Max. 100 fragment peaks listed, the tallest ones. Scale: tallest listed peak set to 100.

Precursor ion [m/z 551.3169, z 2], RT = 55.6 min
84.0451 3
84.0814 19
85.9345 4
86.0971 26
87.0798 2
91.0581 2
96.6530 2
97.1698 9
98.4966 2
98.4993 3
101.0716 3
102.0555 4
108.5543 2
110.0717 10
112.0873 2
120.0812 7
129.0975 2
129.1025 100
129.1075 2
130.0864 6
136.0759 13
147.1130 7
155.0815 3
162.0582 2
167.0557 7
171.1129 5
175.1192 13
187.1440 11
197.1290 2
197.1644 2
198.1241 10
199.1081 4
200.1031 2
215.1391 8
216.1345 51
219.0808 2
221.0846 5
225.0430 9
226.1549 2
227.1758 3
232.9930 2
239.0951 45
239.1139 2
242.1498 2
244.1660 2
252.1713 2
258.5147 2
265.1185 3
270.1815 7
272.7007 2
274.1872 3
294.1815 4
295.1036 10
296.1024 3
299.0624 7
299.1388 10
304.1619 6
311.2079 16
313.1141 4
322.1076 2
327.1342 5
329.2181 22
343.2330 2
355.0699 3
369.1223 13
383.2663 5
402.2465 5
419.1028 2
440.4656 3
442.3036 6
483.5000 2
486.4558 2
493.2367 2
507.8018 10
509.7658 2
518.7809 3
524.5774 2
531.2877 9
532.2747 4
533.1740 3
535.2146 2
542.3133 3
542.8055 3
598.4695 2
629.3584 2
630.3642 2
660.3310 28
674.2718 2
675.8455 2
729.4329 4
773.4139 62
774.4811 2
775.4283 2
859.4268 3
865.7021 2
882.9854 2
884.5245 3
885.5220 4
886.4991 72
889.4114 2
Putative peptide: SKLLEEQVR (0.99)
Elemental formula: C47H84N14O16
Precursor error: +0.2 ppm
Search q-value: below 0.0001
From protein: Paired amphipathic helix protein Sin3a (Sin3A, A0A0B4K765)
Organism: Drosophila melanogaster
Measured neutral mass: 1100.619 Da
Peak assignments:
y7	886.4991
y6	773.4139
b2	216.1345
y5	660.3310
imm. L/I	86.0971
b3	329.2181
imm. K-NH3	84.0814
b3-H2O	311.2079
y1	175.1192
y8++	507.8018
b2-H2O	198.1241
y4	531.2877
b4	442.3036
y3	402.2465
b2-NH3	199.1081
imm. E	102.0555
imm. E-H2O	84.0451
parent-H2O++	542.3133
parent-NH3++	542.8055
LL internal	227.1758
y2	274.1872
imm. Q	101.0716
imm. R-NH3	112.0873

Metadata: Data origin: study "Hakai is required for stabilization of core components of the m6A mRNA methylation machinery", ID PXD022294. Derived from Drosophila melanogaster. Recorded for this sample: strain: S2R+; material: cells; genotype: control knockdown (lacZ dsRNA). The proteins had been digested by trypsin. Acquisition: HCD on Q Exactive Plus.